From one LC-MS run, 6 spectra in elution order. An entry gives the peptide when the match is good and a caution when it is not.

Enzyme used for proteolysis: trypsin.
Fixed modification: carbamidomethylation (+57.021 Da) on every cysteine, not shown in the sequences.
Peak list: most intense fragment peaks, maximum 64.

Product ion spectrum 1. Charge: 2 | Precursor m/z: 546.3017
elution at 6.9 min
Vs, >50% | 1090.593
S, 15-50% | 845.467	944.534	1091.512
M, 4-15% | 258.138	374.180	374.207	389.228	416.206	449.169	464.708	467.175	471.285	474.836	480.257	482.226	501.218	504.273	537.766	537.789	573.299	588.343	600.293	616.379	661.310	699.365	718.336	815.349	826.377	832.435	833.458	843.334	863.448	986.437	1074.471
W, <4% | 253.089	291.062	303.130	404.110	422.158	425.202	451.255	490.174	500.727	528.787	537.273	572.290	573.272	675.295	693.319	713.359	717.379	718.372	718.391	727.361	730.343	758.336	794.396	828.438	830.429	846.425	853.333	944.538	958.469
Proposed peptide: FVKENEVVK, 0.90
Intensity explained: 17%
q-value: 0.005
Identified fragments:
374.180: b6²⁺
504.273: b4
537.789: parent-NH3²⁺
588.343: y5
699.365: y6-H2O
717.379: y6
730.343: b6-NH3
828.438: b7-H2O
845.467: y7
846.425: b7
944.538: y8

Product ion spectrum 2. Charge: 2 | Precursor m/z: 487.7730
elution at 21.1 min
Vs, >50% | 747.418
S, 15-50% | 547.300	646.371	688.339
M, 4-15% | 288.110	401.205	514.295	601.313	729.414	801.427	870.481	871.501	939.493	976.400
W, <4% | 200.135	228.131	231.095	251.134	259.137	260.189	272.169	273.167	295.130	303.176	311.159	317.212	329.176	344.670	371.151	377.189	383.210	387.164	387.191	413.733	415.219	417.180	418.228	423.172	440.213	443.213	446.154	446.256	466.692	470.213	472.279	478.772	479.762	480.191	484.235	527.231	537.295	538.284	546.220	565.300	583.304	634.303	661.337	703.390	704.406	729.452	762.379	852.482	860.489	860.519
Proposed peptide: NITVTEGLK, 0.90
Intensity explained: 50%
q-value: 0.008
Identified fragments:
200.135: a2
228.131: b2
231.095: internal-TE
260.189: y2
317.212: y3
329.176: b3
446.256: y4
478.772: parent-H2O²⁺
547.300: y5
646.371: y6
729.414: y7-H2O
747.418: y7
860.489: y8

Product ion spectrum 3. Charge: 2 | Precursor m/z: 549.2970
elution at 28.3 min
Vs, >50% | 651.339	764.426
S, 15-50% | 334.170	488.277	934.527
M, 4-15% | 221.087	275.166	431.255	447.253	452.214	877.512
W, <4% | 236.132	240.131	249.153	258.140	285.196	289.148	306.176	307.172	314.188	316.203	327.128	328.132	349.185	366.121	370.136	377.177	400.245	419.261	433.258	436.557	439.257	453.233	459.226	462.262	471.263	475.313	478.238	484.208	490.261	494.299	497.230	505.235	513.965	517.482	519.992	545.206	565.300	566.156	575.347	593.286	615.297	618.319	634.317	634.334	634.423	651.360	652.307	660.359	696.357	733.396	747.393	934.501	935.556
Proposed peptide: YGIIYGGVQK, 0.80; YGLIYGGVQK, 0.15
I/L variants: identical fragment masses.
Identified fragments under the best match:
221.087: b2
236.132: y5-NH3²⁺
258.140: y2-NH3
275.166: y2
306.176: a3
334.170: b3
377.177: internal-YGGV
419.261: a4
431.255: y4
439.257: y8²⁺
447.253: b4
471.263: y5-NH3
488.277: y5
634.317: y6-NH3
651.339: y6
747.393: y7-NH3
764.426: y7
877.512: y8
934.527: y9

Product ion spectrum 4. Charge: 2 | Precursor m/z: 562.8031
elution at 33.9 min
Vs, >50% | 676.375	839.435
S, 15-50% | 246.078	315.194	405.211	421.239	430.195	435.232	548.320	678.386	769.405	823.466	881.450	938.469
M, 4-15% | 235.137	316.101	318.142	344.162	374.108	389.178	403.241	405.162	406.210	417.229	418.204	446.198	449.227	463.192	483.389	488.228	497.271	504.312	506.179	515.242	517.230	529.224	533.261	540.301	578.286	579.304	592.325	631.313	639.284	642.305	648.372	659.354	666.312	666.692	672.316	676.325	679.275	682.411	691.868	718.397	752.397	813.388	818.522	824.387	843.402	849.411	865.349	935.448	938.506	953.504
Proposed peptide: no peptide assigned

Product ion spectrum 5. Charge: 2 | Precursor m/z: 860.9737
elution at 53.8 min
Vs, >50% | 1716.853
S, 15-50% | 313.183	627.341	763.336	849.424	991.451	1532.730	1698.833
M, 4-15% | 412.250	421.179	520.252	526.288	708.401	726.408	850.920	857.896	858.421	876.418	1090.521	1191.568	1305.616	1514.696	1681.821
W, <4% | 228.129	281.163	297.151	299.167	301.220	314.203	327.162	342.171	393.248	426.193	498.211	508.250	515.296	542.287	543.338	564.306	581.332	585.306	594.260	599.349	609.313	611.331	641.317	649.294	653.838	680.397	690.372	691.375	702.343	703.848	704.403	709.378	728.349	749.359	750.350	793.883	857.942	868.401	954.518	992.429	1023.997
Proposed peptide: unassigned

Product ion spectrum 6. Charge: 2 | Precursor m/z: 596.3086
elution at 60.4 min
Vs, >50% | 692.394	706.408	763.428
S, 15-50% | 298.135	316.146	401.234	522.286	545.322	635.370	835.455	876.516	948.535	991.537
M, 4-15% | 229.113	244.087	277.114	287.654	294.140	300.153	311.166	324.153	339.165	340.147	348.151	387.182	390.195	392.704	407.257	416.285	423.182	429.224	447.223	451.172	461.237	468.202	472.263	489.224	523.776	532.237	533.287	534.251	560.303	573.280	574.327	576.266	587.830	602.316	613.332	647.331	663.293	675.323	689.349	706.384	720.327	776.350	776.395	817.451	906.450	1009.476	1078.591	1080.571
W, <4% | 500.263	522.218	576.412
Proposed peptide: ENLEAIDFLK, 0.98
Intensity explained: 32%
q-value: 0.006
Identified fragments:
244.087: b2
300.153: internal-AID
339.165: b3-H2O
340.147: b3-NH3
407.257: y3
447.223: internal-AIDF
468.202: b4-H2O
522.286: y4
635.370: y5
706.408: y6
817.451: y7-H2O
835.455: y7
948.535: y8
Another precursor seems to contribute: LSDIAFELVGK/2 at m/z 596.33, with b3 316.146, y4 416.285, b5 500.263, y5 545.322, b6 647.331, y6 692.394, y7 763.428, y8 876.516, y9 991.537